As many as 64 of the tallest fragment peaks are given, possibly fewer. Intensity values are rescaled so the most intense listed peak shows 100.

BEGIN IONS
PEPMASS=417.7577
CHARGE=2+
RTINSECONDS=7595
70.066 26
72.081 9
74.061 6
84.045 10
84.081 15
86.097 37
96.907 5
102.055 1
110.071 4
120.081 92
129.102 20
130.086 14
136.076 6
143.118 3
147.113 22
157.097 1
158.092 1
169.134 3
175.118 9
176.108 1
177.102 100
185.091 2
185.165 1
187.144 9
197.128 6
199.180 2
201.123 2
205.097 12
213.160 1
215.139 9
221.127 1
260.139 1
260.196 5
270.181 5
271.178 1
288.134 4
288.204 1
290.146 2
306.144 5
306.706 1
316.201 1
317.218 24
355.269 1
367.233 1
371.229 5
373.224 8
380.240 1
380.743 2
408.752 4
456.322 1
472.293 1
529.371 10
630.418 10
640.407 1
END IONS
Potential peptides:
* GFTLVGLK (confidence 0.99)
Modified residues: none
Elemental formula: C40H67N9O10
Calculated monoisotopic mass: 833.5011 Da
Precursor mass error: -0.3 ppm
Intensity explained: 81%
Backbone bonds with an ion: 5 of 7
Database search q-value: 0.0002
Peak assignments:
m/z 177.102: a2
m/z 120.081: imm. F
m/z 86.097: imm. L/I
m/z 317.218: y3
m/z 147.113: y1
m/z 129.102: y1-H2O
m/z 84.081: imm. K-NH3
m/z 130.086: y1-NH3
m/z 205.097: b2
m/z 630.418: y6
m/z 529.371: y5
m/z 72.081: imm. V
m/z 215.139: int. TL
m/z 187.144: int. TL-CO
m/z 74.061: imm. T
m/z 197.128: int. TL-H2O
m/z 260.196: y2
m/z 306.144: b3
m/z 270.181: int. LVG
m/z 371.229: int. TLVG
m/z 408.752: p-H2O++
m/z 288.134: b3-H2O
m/z 306.706: y6-H2O++
m/z 185.165: int. LV-CO
m/z 213.160: int. LV
m/z 380.240: y7-H2O++
m/z 157.097: int. VG

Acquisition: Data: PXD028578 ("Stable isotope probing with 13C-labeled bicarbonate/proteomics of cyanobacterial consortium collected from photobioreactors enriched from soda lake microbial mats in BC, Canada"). Experimental condition: organism: cyanobacterial consortium (Candidatus Phormidium alkaliphilum with heterotrophic bacteria); material: cell pellet; treatment: 13C-bicarbonate (2% 13C); setting: stirred photobioreactor, 16:8 h light:dark. Protein cleavage by trypsin. Recorded with HCD fragmentation (instrument: Q Exactive).